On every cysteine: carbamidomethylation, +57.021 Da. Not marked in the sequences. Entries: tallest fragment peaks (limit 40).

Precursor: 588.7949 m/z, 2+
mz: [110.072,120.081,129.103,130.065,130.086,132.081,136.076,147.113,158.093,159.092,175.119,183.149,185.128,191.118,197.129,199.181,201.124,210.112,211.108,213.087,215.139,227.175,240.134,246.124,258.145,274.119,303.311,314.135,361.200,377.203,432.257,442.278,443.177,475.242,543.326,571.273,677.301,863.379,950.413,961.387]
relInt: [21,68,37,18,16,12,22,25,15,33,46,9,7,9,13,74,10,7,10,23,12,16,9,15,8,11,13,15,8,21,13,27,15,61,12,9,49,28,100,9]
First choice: LLSWSDNWR (confidence 0.99)
Chemical formula: C54H77N15O15; Intensity explained: 50%; Bonds covered: 6 of 8; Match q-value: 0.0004; Protein match: 5'(3')-deoxyribonucleotidase, cytosolic type (Nt5c, Q9JM14); Location: 182-190; Protein's organism: Mus musculus; Measured neutral mass: 1175.575 Da; Order not fixed by the main ion series: S5-D6
Fragment matches: 158.09 is y1-17 | 159.09 is imm. W | 175.12 is y1 | 199.18 is a2 | 201.12 is int(LS) | 227.18 is b2 | 246.12 is int(SW-28) | 274.12 is int(SW) | 361.20 is y2 | 475.24 is y3 | 677.30 is y5 | 863.38 is y6 | 950.41 is y7

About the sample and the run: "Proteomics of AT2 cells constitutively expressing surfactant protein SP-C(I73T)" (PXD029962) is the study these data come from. The analysed material came from Mus musculus. Experimental condition: strain: C57BL/6J; material: isolated lung alveolar type 2 cells; genotype: wild type (WT/CreERT). Digestion of the proteins employed trypsin. The spectra come from Q Exactive HF, and fragmentation was by HCD.